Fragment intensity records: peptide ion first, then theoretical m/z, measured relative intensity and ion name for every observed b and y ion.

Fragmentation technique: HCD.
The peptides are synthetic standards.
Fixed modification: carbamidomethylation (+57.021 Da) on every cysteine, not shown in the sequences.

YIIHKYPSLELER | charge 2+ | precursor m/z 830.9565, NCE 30
175.119 12 y1+
277.155 27 b2+
304.162 2 y2+
390.239 3 b3+
417.246 7 y3+
527.298 23 b4+
546.288 2 y4+
567.811 5 y9++
636.341 62 y10++
655.393 30 b5+
659.372 2 y5+
692.883 30 y11++
746.404 4 y6+
749.425 4 y12++
818.456 22 b6+
843.457 87 y7+
1006.520 100 y8+
1134.615 65 y9+
1271.674 27 y10+
1384.758 7 y11+
1486.794 2 b12+

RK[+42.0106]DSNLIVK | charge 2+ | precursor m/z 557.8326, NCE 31
147.113 43 y1+
246.181 57 y2+
322.162 6 b5++
327.214 1 b2+
359.265 7 y3+
378.704 30 b6++
435.246 8 b7++
442.241 11 b3+
472.349 1 y4+
484.780 2 b8++
529.273 1 b4+
643.316 49 b5+
673.424 5 y6+
756.400 100 b6+
869.484 85 b7+
968.552 32 b8+

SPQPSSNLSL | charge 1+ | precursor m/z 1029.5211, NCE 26
185.092 1 b2+
313.151 4 b3+
410.203 4 b4+
497.235 8 b5+
584.267 6 b6+
698.310 11 b7+
717.378 100 y7+
811.394 39 b8+
845.436 14 y8+
898.427 17 b9+
942.489 5 y9+